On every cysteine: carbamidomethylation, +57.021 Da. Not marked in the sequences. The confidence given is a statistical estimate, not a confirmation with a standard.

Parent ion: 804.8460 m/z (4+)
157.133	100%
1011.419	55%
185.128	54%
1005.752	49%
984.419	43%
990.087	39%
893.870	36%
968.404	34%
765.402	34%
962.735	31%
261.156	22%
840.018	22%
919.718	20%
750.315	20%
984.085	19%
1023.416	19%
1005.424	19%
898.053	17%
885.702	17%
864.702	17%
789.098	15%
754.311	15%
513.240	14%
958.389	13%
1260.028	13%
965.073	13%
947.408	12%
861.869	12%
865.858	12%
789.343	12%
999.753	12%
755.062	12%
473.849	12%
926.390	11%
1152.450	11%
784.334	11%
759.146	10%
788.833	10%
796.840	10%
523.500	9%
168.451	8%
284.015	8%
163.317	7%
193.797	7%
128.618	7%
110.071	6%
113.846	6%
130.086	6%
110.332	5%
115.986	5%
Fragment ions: Imm-H (110.071), y1-NH3 (130.086), a2 (157.133), b2 (185.128), y3 (261.156), y5 (513.240), y21^3+ (840.018), y15-CH4SO^2+ (861.869), y22^3+ (885.702), y15^2+ (893.870), y16-CH4SO^2+ (926.390), y16^2+ (958.389), y24^3+ (968.404), y9 (1005.424), y25^3+ (1011.419)
Assignment: AIEFTHSKEEEEGYEEM(+15.99)REAYEHDGGK (confidence 90%)
Modified residues: oxidation on M17
Elemental formula: C136H198N36O53S
Calculated monoisotopic mass: 3215.3626 Da
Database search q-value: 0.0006
Order not shown by the fragments: A1-I2, F4-T5, S7-E11, G13-R18, E19-E22, H23-D24, G25-K27

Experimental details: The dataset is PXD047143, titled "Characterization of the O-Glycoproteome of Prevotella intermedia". The sample is from Prevotella intermedia ATCC 25611 = DSM 20706. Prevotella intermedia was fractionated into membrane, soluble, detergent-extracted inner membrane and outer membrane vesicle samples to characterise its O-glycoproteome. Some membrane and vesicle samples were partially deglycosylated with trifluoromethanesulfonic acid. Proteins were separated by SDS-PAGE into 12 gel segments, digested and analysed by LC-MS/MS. Recorded for this sample: strain: ATCC 25611. Protein cleavage by trypsin. The mass spectrometer was Orbitrap Fusion Lumos.